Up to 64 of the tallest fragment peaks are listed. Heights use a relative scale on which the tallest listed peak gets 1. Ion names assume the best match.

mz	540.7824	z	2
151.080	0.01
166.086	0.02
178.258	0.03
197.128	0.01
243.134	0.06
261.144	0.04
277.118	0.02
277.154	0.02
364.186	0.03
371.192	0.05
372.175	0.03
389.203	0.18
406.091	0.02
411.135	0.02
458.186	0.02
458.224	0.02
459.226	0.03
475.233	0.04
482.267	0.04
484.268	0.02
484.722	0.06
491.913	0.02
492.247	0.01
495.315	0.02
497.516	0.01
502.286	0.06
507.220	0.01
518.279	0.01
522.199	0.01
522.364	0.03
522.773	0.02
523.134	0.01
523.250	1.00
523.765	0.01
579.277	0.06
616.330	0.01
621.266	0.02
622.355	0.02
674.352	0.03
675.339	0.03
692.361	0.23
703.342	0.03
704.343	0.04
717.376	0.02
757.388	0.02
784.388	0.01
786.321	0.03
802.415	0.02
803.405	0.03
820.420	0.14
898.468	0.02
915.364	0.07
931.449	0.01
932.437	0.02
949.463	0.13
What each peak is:
mz,ion
261.144,y2 +EL
389.203,y3 +Q
502.286,y4 +I
616.330,y5 +N
717.376,y6 +T
364.186,b3 +VYT
579.277,b5 +TN
692.361,b6 +I
820.420,b7 +Q
949.463,b8 +E
243.134,y2-18
371.192,y3-18
372.175,y3-17
674.352,b6-18
675.339,b6-17
802.415,b7-18
931.449,b8-18
932.437,b8-17
Match: VYTTNIQEL (99%)
Precursor mass error: +0.3 ppm; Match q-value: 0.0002; Protein match: Leupaxin (LPXN, O60711); Residues: 61-69; Protein's organism: Homo sapiens; Observed mass: 1079.550 Da

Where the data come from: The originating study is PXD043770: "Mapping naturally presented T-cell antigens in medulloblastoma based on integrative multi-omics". Sample organism: Homo sapiens. Experimental condition: material: brain tumor tissue; clinical group: medulloblastoma; extract: HLA class I immunoprecipitation (W6/32). Digestion: none; peptides measured without protease treatment. Fragment spectra were generated by CID and measured on Orbitrap Fusion Lumos.